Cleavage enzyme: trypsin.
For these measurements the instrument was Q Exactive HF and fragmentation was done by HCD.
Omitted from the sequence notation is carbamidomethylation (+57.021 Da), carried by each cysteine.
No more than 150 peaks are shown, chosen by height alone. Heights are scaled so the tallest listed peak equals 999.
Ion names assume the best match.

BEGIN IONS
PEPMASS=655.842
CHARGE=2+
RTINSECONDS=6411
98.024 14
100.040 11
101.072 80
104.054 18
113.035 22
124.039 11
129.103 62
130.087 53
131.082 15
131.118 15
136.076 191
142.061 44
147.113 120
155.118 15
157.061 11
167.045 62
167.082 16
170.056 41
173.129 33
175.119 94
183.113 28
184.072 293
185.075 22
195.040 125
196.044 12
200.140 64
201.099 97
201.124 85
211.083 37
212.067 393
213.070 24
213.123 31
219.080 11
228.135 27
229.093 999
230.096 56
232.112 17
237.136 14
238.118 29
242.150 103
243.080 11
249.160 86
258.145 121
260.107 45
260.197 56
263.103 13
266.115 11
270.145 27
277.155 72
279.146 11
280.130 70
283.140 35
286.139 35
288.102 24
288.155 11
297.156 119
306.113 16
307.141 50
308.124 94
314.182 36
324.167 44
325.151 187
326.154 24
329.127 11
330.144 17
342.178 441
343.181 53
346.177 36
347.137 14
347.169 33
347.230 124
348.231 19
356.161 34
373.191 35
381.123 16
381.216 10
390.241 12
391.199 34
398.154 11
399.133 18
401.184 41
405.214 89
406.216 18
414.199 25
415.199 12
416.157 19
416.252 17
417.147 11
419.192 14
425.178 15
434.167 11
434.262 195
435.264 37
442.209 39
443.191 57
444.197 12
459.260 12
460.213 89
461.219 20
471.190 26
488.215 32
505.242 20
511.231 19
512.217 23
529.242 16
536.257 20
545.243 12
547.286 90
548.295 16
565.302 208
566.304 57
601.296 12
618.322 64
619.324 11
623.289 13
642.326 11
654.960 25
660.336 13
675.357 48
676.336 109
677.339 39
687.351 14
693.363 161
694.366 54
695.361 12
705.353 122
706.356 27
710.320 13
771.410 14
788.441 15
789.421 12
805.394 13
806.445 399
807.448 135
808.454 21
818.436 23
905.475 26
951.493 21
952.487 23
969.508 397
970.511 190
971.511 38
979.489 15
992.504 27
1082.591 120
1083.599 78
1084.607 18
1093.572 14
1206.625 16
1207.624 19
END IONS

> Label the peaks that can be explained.
mz,ion
147.113,y1+
260.197,y2+
347.230,y3+
434.262,y4+
565.302,y5+
693.363,y6+
806.445,y7+
969.508,y8+
1082.591,y9+
229.093,b2+
342.178,b3+
505.242,b4+
618.322,b5+
129.103,y1-H2O+
130.087,y1-NH3+
416.252,y4-H2O+
547.286,y5-H2O+
675.357,y6-H2O+
676.336,y6-NH3+
788.441,y7-H2O+
789.421,y7-NH3+
951.493,y8-H2O+
952.487,y8-NH3+
211.083,b2-H2O+
212.067,b2-NH3+
324.167,b3-H2O+
325.151,b3-NH3+
488.215,b4-NH3+
601.296,b5-NH3+
201.099,a2+
314.182,a3+
173.129,int. SL-CO
183.113,int. SL-H2O
200.140,int. NL-CO
201.124,int. SL
219.080,int. MS
228.135,int. NL
232.112,int. QM-CO
242.150,int. LQ
249.160,int. LY-CO
260.107,int. QM
270.145,int. SSL-H2O
277.155,int. LY
288.102,int. MSS-H2O
288.155,int. SSL
306.113,int. MSS
329.127,int. QMS-H2O
347.137,int. QMS
373.191,int. LQM
390.241,int. LYL
391.199,int. NLY
405.214,int. YLQ
536.257,int. YLQM
101.072,imm. Q
104.054,imm. M
136.076,imm. Y
213.070,b2-NH3+ iso1
230.096,b2+ iso1
326.154,b3-NH3+ iso1
343.181,b3+ iso1
348.231,y3+ iso1
406.216,int. YLQ iso1
435.264,y4+ iso1
548.295,y5-H2O+ iso1
566.304,y5+ iso1
619.324,b5+ iso1
677.339,y6-NH3+ iso1
694.366,y6+ iso1
807.448,y7+ iso1
808.454,y7+ iso2
970.511,y8+ iso1
971.511,y8+ iso2
1083.599,y9+ iso1
1084.607,y9+ iso2

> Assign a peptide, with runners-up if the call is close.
{"NNLYLQMSSLK": "very strong"}

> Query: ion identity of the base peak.
m/z 229.093 is labelled b2+, which refers to the first 2 residues (NN), charge 1+.

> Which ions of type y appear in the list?
y1, y2, y3, y4, y5, y6, y7, y8 and y9.

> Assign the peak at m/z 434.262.
The ion y4+ accounts for m/z 434.262: the last 4 residues (SSLK), charge 1+.